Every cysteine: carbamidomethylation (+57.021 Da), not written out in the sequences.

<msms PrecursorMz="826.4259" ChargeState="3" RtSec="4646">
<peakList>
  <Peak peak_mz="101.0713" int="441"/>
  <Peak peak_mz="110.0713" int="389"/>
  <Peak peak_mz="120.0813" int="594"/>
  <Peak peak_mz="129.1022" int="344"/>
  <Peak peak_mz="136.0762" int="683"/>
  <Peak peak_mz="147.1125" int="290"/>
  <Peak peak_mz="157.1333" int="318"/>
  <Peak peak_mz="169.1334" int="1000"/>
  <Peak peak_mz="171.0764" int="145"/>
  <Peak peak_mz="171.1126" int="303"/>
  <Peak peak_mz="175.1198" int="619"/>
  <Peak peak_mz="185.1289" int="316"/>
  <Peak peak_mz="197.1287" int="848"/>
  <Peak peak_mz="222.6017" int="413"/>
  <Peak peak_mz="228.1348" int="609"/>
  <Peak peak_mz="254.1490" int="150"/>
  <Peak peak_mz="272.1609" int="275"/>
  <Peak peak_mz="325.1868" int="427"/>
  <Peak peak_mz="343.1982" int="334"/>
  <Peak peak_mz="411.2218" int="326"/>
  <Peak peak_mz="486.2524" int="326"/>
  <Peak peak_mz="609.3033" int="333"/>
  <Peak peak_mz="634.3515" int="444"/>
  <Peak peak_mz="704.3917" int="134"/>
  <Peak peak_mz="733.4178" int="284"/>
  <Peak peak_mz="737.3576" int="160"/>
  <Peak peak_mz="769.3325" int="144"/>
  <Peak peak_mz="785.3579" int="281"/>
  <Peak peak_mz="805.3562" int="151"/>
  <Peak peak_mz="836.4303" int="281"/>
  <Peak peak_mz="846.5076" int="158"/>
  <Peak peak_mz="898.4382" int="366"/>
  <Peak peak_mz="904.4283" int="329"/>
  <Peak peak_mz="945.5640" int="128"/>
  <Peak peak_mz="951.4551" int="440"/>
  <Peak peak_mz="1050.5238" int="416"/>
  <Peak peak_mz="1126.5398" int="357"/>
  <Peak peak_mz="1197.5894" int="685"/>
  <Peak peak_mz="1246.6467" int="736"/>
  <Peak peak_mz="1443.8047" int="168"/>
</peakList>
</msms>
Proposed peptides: {"STTSGEELVVQVPVVDVQSNNFK at M+1": 0.90}
Elemental formula: C107H174N28O39 | Monoisotopic mass: 2475.2493 Da | Protein's organism: Homo sapiens | Precursor neutral mass: 2476.256 Da (M+1 peak)
Labelled peaks: y1 147.1125, y5 609.3033, y6 737.3576, y7 836.4303, y8 951.4551, y9 1050.5238, y11 1246.6467, b8 805.3562, b9 904.4283, y1-H2O 129.1022, b2-H2O 171.0764, int(QVP) 325.1868, int(PVVD) 411.2218, imm Q 101.0713, imm F 120.0813

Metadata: The analysed material came from Homo sapiens. Experimental condition: material: colon tissue; method: LC-MS/MS, Q Exactive HF. Digestion enzyme: trypsin. Which fragmentation method? HCD.